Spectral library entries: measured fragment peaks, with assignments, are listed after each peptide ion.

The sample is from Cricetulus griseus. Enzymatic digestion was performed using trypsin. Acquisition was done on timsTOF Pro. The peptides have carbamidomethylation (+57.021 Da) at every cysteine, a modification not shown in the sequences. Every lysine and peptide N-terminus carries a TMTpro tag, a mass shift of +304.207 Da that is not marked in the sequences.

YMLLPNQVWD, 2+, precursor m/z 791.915
[
136.075 9 = immonium Y,
144.081 15,
159.092 50 = immonium W,
167.081 11,
169.131 10,
171.083 3,
173.142 4,
185.096 4,
187.100 3,
200.132 2,
202.144 1,
212.105 17,
229.130 9,
239.156 9,
243.106 1,
249.130 3,
253.239 43,
255.089 1,
255.250 47,
259.261 65,
263.269 62,
265.284 50,
277.150 4,
283.124 4,
303.097 8,
305.227 3,
320.123 1 = y2,
323.135 4,
326.164 2,
339.111 5,
340.159 16 = internal PNQ,
365.247 10,
367.209 6,
389.232 3,
393.247 2,
394.222 1,
411.236 2,
417.102 2,
419.200 2,
422.199 1,
439.232 5,
445.200 1,
451.319 7,
453.239 2,
468.274 8 = b1,
528.279 2,
547.342 1,
551.285 1,
560.292 1,
564.408 4,
574.329 3,
581.318 3,
591.293 1,
599.315 11 = b2,
601.326 3,
615.304 2,
632.353 1,
677.494 2,
684.406 3 = a3,
707.368 3,
711.412 5,
712.399 45 = b3,
758.343 3 = y6,
771.376 1,
774.531 9,
776.433 1,
780.422 1,
797.488 8 = a4,
807.464 1,
820.454 13,
824.482 3,
825.482 100 = b4,
827.488 6,
835.427 2,
851.481 2,
854.463 4,
873.518 1,
879.468 4,
897.549 1,
920.588 2,
923.541 1,
934.565 1,
1036.578 4 = b6,
1054.585 2,
1064.583 2,
1145.622 1,
1164.636 16 = b7,
1218.663 2,
1245.696 4 = b8-H2O,
1249.611 3,
1263.731 3,
1326.776 2,
1387.745 2,
1411.728 2,
1432.754 2 = b9-NH3,
1449.774 3 = b9,
1467.752 2,
1564.818 2,
1583.895 5,
1663.892 1
]
Confidence in the match: 99%

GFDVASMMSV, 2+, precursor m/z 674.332
[
104.054 13 = immonium M,
110.073 5,
114.092 5,
116.053 5,
119.060 6,
121.086 4,
136.077 13,
142.070 5,
159.110 29,
169.109 6,
187.098 6,
193.105 3,
197.132 2,
199.100 7,
201.125 3,
205.119 7 = y2,
206.133 2,
212.096 2,
215.113 2,
230.171 2,
235.105 12,
239.105 27,
253.240 78,
255.251 68,
259.127 4,
259.264 72,
263.277 76,
265.282 90,
281.202 7,
285.160 15,
291.122 8,
312.663 2,
324.209 2,
332.109 3,
341.162 7,
361.787 2,
365.278 2,
381.166 6,
392.239 2,
410.728 2,
419.296 2,
423.735 2,
432.734 2,
438.760 3,
451.330 3,
473.342 2,
481.306 4 = a2,
483.312 2,
491.300 3 = b2-H2O,
505.331 3,
509.308 4 = b2,
519.354 3,
527.308 3,
547.334 3,
552.364 3,
586.332 3,
610.345 2,
616.033 2,
617.419 3,
619.359 2,
623.325 2,
624.329 100 = b3,
633.385 5,
634.377 9,
662.414 2,
693.412 4,
695.406 8 = a4,
712.403 6,
716.452 2,
719.424 7,
722.406 4,
723.398 64 = b4,
730.452 4,
732.331 2,
744.447 2,
747.456 8,
766.454 3,
794.437 44 = b5,
825.466 2,
835.464 4,
838.538 3,
851.477 2,
853.473 10 = a6,
861.454 16,
862.351 2,
863.457 54 = b6-H2O,
867.524 4,
874.536 6,
877.514 3,
881.470 45 = b6,
918.498 9,
933.020 2,
960.545 3,
975.549 3,
988.663 2,
994.525 4,
1012.521 3 = b7,
1063.662 3,
1069.450 2,
1418.877 3
]
Confidence in the match: 99%

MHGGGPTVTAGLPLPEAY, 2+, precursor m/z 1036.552
[
110.071 1 = immonium H,
145.098 1,
155.095 1,
171.114 1,
183.135 2,
199.109 7,
211.144 1,
216.098 1,
227.104 5,
239.152 1,
253.243 17,
255.250 17,
259.264 22,
263.278 18,
265.284 22,
271.142 2,
363.156 2,
479.214 13 = y4,
484.288 2,
508.275 1 = internal PLPEA,
571.798 1 = b9^2,
589.361 2,
636.827 1,
687.352 2 = b4,
689.346 10 = y6,
690.359 1,
693.369 2,
740.460 1,
789.438 1,
860.991 3,
887.509 2,
897.007 2,
910.489 1 = b16^2,
946.501 2,
967.579 2,
1027.543 1 = precursor-H2O^2,
1028.035 4 = precursor-NH3^2,
1038.548 15,
1041.546 4 = b8,
1195.631 1 = b10-H2O,
1213.619 2 = b10,
1242.688 2,
1270.654 11 = b11,
1355.732 4 = a12,
1373.860 1,
1383.734 15 = b12,
1392.782 3,
1480.785 5 = b13,
1505.886 5,
1565.876 1 = a14,
1593.872 12 = b14,
1619.924 9,
1675.858 1,
1774.983 3,
1792.004 6,
1820.973 1,
1939.081 4,
2019.083 2,
2052.094 2,
2070.093 15,
2072.106 100
]
Confidence in the match: 90%